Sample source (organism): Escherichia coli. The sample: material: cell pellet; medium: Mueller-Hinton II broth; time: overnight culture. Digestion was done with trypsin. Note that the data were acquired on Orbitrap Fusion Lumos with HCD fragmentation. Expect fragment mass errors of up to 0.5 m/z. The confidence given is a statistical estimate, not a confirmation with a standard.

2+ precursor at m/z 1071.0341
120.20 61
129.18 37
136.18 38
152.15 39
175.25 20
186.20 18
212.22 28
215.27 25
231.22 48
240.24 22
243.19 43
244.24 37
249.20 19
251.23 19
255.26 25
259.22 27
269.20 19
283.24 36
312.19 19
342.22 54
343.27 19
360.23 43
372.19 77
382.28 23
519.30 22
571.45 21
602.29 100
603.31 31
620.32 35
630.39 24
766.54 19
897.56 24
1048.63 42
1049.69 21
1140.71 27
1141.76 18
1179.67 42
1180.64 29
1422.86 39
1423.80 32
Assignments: y2 = 244.24; y10 = 1140.71; y14 = 1422.86; b2 = 243.19; b3 = 372.19; b4 = 519.30; b5 = 620.32; y1-H2O = 129.18; b5-H2O = 602.29; a2 = 215.27; immonium F = 120.20; b5-H2O 13C = 603.31; y10 13C = 1141.76; y14 13C = 1423.80
Possible identities:
* [-17.0265]-QMEFTVPGGAPITGFLHMPK - 90%
Modifications: cyclisation to pyroglutamate on the N-terminus; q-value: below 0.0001; Source protein: Esterase FrsA (frsA, Q8X7N7); Residues: 170-189